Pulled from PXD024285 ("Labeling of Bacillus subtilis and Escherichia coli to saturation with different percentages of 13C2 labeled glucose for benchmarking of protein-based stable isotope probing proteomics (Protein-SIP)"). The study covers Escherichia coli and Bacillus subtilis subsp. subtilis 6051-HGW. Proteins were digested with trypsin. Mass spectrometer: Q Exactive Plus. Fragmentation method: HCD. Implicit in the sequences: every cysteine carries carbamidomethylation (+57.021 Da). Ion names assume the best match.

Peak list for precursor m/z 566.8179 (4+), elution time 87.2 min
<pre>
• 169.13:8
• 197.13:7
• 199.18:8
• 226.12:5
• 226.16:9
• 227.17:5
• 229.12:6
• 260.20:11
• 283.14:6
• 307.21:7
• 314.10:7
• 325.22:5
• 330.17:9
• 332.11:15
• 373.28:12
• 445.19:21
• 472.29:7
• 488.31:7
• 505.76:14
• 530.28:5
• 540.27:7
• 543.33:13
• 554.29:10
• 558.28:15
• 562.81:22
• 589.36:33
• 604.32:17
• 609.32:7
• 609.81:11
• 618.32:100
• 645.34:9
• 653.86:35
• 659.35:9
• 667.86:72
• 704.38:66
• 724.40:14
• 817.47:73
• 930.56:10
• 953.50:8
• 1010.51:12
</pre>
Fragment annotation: y2 +LK 260.20; y3 +L 373.28; y4 +D 488.31; y5 +T 589.36; y6 +D 704.38; y7 +I 817.47; y8 +L 930.56; b2 +KP 226.16; b3 +V 325.22; b4 +F 472.29; b5 +A 543.33; b8 +ICH 953.50; b9++ +G 505.76; b10++ +P 554.29; b11++ +Q 618.32; b12++ +V 667.86; b13++ +L 724.40; b3-H2O 307.21; b11-H2O++ 609.32; b11-NH3++ 609.81; b12-NH3++ 659.35; int(PV-CO) 169.13; int(PV) 197.13; int(LI-CO) 199.18; int(PQ) 226.12; int(LI) 227.17; int(ID) 229.12; int(GPQ) 283.14; int(DTD-H2O) 314.10; int(IDT) 330.17; int(DTD) 332.11; int(IDTD) 445.19
Peptide matches:
* KPVFAICHGPQVLIDTDLLK 99%
Mods: only the fixed ones
Molecular formula: C104H170N26O28S
Theoretical neutral mass: 2263.2399 Da
Error: +1.2 ppm
Intensity explained: 83%
Source protein: Putative cysteine protease YraA (yraA, O06006)
Position in protein: 97-116
Taxon: Bacillus subtilis
Neutral mass: 2263.242 Da
Residues whose order the peaks leave open: K1-P2, I6-H8, L19-K20